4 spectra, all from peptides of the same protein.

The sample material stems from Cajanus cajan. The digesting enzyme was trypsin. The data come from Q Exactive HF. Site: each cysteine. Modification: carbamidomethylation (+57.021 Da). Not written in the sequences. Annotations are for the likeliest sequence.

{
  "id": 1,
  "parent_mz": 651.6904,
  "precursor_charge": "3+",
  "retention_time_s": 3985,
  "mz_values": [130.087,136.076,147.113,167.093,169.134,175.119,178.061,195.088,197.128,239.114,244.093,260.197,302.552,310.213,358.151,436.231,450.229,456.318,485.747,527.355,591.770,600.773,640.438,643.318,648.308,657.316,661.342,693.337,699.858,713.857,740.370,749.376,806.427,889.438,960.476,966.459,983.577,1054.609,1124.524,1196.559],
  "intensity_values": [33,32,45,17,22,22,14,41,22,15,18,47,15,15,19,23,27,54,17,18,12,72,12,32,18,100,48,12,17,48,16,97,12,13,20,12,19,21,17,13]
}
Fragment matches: 130.087 y_1-17; 147.113 y_1; 169.134 int(PV-28); 197.128 int(PV); 239.114 int(TH); 260.197 y_2; 310.213 int(PVL); 450.229 b_8(2+); 456.318 y_4; 485.747 b_9(2+); 527.355 y_5; 591.770 b_11-18(2+); 600.773 b_11(2+); 640.438 y_6; 648.308 b_12-18(2+); 657.316 b_12(2+); 661.342 b_6; 713.857 b_13(2+); 740.370 b_14-18(2+); 749.376 b_14(2+); 983.577 y_9; 1054.609 y_10
First choice: RGGFKDTHADDLLAPVLK
Posterior probability: 99%

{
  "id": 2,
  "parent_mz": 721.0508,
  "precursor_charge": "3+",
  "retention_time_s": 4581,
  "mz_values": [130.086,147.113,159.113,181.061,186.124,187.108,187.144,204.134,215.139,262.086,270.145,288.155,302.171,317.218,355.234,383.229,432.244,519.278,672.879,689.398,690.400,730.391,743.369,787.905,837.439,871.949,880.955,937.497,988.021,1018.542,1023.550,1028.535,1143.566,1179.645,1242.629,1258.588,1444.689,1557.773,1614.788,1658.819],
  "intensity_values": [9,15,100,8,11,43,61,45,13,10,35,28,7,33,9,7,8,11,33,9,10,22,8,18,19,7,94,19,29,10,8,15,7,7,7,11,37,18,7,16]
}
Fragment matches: 130.086 y_1-17; 147.113 y_1; 159.113 y_3(2+); 186.124 y_2-18; 187.108 b_2; 187.144 int(TI-28); 204.134 y_2; 215.139 int(TI); 270.145 b_3-18; 288.155 b_3; 302.171 int(TIS); 317.218 y_3; 383.229 b_4-18; 432.244 y_4; 519.278 y_5; 672.879 y_13(2+); 730.391 y_14(2+); 787.905 y_15(2+); 837.439 y_16(2+); 871.949 y_17-18(2+); 880.955 y_17(2+); 937.497 y_18(2+); 988.021 y_19(2+); 1018.542 y_10; 1557.773 y_15-17
First choice: SVTISVDDGIRPSTTLSDLGK
Posterior probability: 99%

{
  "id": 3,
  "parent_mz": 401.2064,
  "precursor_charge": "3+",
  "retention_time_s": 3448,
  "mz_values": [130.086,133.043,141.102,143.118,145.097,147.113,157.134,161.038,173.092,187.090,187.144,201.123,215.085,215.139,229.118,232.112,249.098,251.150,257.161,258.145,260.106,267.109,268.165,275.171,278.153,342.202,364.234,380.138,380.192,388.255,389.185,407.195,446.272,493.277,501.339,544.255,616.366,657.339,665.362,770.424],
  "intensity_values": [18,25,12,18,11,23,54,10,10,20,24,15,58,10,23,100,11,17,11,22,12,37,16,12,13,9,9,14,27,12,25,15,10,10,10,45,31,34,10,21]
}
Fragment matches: 130.086 y_1-17; 133.043 a_1; 147.113 y_1; 232.112 a_2; 260.106 b_2; 278.153 y_2; 364.234 int(LLH); 380.192 int(LHE); 389.185 y_3-18; 407.195 y_3; 493.277 int(LLHE); 544.255 y_4; 657.339 y_5; 770.424 y_6
First choice: CVATLLHEMK
Posterior probability: 99%

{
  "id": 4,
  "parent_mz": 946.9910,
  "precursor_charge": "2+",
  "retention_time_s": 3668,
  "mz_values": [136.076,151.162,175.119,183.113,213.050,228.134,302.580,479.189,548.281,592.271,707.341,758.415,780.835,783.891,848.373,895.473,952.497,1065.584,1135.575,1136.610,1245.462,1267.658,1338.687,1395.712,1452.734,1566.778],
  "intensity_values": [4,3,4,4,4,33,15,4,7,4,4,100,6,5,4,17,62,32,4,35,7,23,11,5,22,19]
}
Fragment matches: 175.119 y_1; 228.134 b_2; 548.281 y_6; 758.415 y_8; 783.891 y_17(2+); 895.473 y_9; 952.497 y_10; 1065.584 y_11; 1135.575 b_12; 1136.610 y_12; 1267.658 y_13; 1338.687 y_14; 1395.712 y_15; 1452.734 y_16; 1566.778 y_17
First choice: INVNGGAMAIGHPLGSTGAR
Posterior probability: 99%

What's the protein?
acetyl-CoA C-acyltransferase (KK1_027377, A0A151S7N8).

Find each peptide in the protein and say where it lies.
RGGFKDTHADDLLAPVLK (64-81), SVTISVDDGIRPSTTLSDLGK (252-272), INVNGGAMAIGHPLGSTGAR (379-398), CVATLLHEMK (399-408).

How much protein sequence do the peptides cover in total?
69/458 residues (15%).